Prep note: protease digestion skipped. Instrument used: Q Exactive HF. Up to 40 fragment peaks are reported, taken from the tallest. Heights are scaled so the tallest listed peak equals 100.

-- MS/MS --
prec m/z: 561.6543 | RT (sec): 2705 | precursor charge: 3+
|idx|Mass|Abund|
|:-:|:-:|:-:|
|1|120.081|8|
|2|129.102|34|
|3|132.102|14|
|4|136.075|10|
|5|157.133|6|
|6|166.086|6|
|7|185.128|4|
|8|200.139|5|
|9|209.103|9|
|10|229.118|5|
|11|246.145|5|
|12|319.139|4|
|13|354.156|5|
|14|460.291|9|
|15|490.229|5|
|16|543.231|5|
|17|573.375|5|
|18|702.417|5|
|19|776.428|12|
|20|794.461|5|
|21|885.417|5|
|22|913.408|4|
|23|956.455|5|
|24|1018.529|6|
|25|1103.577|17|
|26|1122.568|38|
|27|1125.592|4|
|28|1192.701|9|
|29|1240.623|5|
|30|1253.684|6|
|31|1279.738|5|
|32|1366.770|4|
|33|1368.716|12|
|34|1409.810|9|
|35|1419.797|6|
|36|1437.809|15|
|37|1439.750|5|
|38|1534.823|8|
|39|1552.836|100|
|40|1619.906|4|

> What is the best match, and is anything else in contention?
LAKFLEKKYASSANL
ID confidence: secure
Other possibilities: -

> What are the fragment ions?
120.08 -> F immonium, 132.10 -> y_1, 136.08 -> Y immonium, 157.13 -> a_2, 185.13 -> b_2, 200.14 -> internal AK, 229.12 -> y_2-17, 246.15 -> y_2, 460.29 -> b_4, 573.38 -> b_5, 702.42 -> b_6, 776.43 -> b_14^2, 1192.70 -> b_10, 1279.74 -> b_11, 1366.77 -> b_12, 1409.81 -> a_13, 1419.80 -> b_13-18, 1437.81 -> b_13, 1534.82 -> b_14-17, 1552.84 -> y_14-17

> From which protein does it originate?
Alpha-1-antiproteinase (SERPINA1, P34955, Bos taurus), residues 294 to 308.

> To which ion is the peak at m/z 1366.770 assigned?
That's b_12 at m/z 1366.770, in other words the first 12 residues (LAKFLEKKYASS), charge 1+.

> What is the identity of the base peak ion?
Ion: y_14-17. m/z: 1552.836. Corresponds to the last 14 residues (AKFLEKKYASSANL), charge 1+ after loss of ammonia.

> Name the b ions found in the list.
b2, b4, b5, b6, b10, b11, b12, b13 and b14.